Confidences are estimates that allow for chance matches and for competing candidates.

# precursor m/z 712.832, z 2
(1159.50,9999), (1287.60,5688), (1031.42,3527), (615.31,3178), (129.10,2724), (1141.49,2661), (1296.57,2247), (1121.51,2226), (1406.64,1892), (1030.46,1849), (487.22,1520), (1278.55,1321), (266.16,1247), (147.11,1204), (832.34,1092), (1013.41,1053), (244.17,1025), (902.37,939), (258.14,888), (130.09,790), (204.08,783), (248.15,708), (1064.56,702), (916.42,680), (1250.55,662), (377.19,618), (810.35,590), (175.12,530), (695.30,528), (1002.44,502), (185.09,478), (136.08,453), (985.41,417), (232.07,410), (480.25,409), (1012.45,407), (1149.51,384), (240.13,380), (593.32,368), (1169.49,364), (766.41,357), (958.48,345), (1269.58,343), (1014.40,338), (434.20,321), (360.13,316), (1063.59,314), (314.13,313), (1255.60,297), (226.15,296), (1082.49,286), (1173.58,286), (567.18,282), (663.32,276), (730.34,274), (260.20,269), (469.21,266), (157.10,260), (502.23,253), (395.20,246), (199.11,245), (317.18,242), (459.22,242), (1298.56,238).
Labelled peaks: 147.11 -> y1 +K | 480.25 -> y4 +GFE | 593.32 -> y5 +I | 730.34 -> y6 +D[+21.9819] | 916.42 -> y7 +W | 1030.46 -> y8 +N | 1159.50 -> y9 +E | 1287.60 -> y10 +K | 266.16 -> b2 +HK | 395.20 -> b3 +E | 832.34 -> b6 +NWD[+21.9819] | 1002.44 -> b8 +IG | 1149.51 -> b9 +F | 1278.55 -> b10 +E | 129.10 -> y1-H2O | 130.09 -> y1-NH3 | 258.14 -> y2-H2O | 1012.45 -> y8-H2O | 1141.49 -> y9-H2O | 1269.58 -> y10-H2O | 248.15 -> b2-H2O | 377.19 -> b3-H2O | 985.41 -> b8-NH3 | 1121.51 -> a9 | 1250.55 -> a10 | 567.18 -> internal ENWD[+21.9819]
Match: HKENWDIGFEK with a sodium ion in place of a proton (+21.982 Da) (unlocalised) (confidence 90%)
From protein: Cytosol aminopeptidase domain-containing protein (g.27273, A0A1B6GLC1) | Observed mass: 1423.649 Da

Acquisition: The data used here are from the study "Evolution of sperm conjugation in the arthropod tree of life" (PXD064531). The protease used was trypsin. Instrument for these spectra: Orbitrap Fusion Lumos.